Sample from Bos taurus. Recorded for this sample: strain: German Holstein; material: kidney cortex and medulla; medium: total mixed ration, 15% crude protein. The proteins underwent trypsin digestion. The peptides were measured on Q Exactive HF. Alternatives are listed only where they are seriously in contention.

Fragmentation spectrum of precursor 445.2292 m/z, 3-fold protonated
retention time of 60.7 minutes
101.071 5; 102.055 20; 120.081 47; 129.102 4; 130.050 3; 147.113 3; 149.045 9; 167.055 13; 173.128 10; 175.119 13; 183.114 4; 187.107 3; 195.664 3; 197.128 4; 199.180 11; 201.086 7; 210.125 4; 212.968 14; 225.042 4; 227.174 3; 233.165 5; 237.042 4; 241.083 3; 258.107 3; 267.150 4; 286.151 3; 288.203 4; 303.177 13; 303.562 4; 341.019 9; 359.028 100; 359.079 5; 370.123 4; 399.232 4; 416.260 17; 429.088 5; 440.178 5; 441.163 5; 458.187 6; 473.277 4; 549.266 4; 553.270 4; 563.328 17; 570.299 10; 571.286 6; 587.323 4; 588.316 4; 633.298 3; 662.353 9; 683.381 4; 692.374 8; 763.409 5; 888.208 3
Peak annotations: 101.071 (a1), 102.055 (immonium E), 120.081 (immonium F), 175.119 (y1), 241.083 (b2-NH3), 258.107 (b2), 286.151 (y2-NH3), 303.177 (y2), 370.123 (b3-NH3), 399.232 (y3-NH3), 416.260 (y3), 440.178 (b4-H2O), 441.163 (b4-NH3), 458.187 (b4), 563.328 (y4), 692.374 (y5), 763.409 (y6)
Call: QEEALAEFLQR
Confidence: 99%
Precursor error: -1.2 ppm
Intensity explained: 38%
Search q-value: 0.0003
Source protein: Vacuolar protein sorting-associated protein 18 homolog (VPS18, A6QR33)
Measured neutral mass: 1332.666 Da
Order not shown by the fragments: Q1-E2, E3-A4